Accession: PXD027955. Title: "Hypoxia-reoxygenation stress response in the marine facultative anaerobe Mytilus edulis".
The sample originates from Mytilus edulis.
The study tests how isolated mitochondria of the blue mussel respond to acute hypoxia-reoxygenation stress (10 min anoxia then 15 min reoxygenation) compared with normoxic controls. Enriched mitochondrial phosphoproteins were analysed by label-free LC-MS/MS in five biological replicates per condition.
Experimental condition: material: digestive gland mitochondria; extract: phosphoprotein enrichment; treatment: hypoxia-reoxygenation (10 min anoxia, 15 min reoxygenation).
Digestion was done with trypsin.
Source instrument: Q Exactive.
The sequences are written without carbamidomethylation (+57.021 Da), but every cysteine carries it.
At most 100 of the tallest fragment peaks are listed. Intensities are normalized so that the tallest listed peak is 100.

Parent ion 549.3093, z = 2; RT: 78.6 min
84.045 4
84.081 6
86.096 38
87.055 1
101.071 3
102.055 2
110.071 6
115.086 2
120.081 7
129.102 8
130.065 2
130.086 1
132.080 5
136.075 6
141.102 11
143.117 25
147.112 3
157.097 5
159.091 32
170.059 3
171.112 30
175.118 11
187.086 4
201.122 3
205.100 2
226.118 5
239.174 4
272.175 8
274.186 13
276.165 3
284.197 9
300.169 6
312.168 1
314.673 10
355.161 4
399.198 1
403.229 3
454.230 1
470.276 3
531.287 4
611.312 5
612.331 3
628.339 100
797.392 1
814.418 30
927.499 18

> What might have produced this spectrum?
AVLWPQEVR (confidence 99%)

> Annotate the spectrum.
y5: 628.34
imm. L/I: 86.10
imm. W: 159.09
y6: 814.42
b2: 171.11
a2: 143.12
y7: 927.50
y2: 274.19
y1: 175.12
y5 2+: 314.67
b3: 284.20
int LW-CO: 272.18
int LW: 300.17
y5-NH3: 611.31
int PQ: 226.12
y4: 531.29
imm. E-H2O: 84.05
int PQE: 355.16
imm. Q: 101.07
y3: 403.23
b4: 470.28
imm. E: 102.06
y6-NH3 2+: 399.20
int PQEV: 454.23
y6-NH3: 797.39

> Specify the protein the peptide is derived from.
GHITM (MEDL_16602, A0A8S3R597), residues 105 to 113.